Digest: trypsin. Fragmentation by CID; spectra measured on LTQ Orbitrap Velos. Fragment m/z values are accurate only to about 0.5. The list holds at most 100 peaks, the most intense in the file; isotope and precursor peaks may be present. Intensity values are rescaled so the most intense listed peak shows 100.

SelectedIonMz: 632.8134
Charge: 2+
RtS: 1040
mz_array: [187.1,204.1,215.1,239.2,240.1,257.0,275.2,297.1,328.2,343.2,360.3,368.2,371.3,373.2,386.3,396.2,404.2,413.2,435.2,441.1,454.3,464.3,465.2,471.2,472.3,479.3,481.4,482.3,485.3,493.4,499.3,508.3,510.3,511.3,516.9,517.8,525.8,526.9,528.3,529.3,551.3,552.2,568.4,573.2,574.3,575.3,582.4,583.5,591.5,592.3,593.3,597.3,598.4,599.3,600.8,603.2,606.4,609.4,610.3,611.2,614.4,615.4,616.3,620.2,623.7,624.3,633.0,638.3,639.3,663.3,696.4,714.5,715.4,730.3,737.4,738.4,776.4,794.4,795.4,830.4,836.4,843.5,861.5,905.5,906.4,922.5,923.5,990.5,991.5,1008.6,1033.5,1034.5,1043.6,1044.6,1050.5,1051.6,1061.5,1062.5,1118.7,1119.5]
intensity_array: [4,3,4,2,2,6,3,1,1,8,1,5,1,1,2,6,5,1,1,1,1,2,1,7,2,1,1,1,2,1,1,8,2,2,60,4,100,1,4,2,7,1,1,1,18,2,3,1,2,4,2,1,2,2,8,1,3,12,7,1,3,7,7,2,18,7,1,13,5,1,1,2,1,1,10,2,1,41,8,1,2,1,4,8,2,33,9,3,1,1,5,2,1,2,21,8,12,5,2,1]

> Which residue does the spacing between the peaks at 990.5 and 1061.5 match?
Delta = 71.0; match: alanine (A) (residue mass 71.0).

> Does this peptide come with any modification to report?
Yes, the peptide is modified: oxidation on M8.

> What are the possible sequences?
TIQQGVSM[Oxidation]EAGK 0.99

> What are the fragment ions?
204.1 y2, 275.2 y3, 404.2 y4, 551.3 y5, 638.3 y6, 737.4 y7, 794.4 y8, 922.5 y9, 1050.5 y10, 525.8 y10++, 582.4 y11++, 215.1 b2, 343.2 b3, 471.2 b4, 528.3 b5, 714.5 b7, 861.5 b8, 990.5 b9, 1061.5 b10, 1118.7 b11, 620.2 y6-H2O, 905.5 y9-NH3, 516.9 y10-H2O++, 510.3 b5-H2O, 609.4 b6-H2O, 623.7 precursor-H2O++, 472.3 b4 13C, 529.3 b5 13C, 552.2 y5 13C, 639.3 y6 13C, 715.4 b7 13C, 738.4 y7 13C, 795.4 y8 13C, 906.4 y9-NH3 13C, 923.5 y9 13C, 991.5 b9 13C, 1051.6 y10 13C, 1062.5 b10 13C, 1119.5 b11 13C

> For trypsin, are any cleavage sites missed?
None were missed.